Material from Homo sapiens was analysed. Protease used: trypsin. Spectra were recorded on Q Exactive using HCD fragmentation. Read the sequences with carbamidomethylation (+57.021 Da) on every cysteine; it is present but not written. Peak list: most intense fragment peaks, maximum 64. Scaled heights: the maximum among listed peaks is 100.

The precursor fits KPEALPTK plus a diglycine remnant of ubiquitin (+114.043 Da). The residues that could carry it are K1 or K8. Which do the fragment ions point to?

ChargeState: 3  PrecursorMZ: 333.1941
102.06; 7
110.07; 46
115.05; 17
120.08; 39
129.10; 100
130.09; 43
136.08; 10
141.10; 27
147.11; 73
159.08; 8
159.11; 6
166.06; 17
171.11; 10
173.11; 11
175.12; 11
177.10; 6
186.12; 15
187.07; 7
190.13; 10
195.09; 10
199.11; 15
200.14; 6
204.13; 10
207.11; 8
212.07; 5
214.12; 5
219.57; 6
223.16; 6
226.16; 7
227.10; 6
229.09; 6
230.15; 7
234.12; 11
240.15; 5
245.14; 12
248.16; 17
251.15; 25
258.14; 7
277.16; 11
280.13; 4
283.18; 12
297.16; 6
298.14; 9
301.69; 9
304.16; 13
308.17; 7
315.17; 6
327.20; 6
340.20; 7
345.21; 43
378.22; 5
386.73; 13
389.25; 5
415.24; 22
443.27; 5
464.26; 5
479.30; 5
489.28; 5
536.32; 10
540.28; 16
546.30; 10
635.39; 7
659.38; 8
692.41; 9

Fits K1, not K8: y1 at 147.11, y2 at 248.16 and y3 at 345.21. Site assignment: K1 (K(gg)PEALPTK).

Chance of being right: 99%
Annotation: [(102.06, "immonium E"), (129.10, "y1-H2O"), (130.09, "y1-NH3"), (147.11, "y1"), (173.11, "y3²⁺"), (230.15, "y2-H2O"), (248.16, "y2"), (280.13, "internal PEA-H2O"), (298.14, "internal PEA"), (327.20, "y3-H2O"), (340.20, "b2"), (345.21, "y3"), (378.22, "y7²⁺"), (540.28, "b4")]